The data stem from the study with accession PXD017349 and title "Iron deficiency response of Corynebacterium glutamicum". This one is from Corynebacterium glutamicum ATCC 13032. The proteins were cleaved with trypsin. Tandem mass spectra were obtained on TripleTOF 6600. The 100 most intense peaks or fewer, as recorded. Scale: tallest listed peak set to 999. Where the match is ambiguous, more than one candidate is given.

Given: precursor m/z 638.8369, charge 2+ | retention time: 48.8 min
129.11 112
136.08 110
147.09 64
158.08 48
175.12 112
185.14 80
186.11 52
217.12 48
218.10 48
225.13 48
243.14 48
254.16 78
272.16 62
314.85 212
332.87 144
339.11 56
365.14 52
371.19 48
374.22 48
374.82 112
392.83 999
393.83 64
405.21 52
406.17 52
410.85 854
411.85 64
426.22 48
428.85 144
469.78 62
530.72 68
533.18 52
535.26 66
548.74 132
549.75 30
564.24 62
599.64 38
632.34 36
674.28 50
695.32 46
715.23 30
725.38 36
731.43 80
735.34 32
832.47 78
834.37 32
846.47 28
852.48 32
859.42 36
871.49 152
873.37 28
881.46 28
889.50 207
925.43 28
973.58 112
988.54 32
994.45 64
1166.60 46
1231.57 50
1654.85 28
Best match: SSNVGTLMLAQR
Match confidence: 0.90
Modified residues: none | Calculated monoisotopic mass: 1275.6605 Da | Error: -1.0 ppm | Share of listed intensity explained: 13% | Protein's organism: Corynebacterium glutamicum | Observed mass: 1275.659 Da | Residues the ladder does not order: S1-N3, L7-L9, A10-Q11
Interpreted peaks:
175.12 → y1
374.22 → y3
731.43 → y6
832.47 → y7
871.49 → y8-H2O
889.50 → y8
988.54 → y9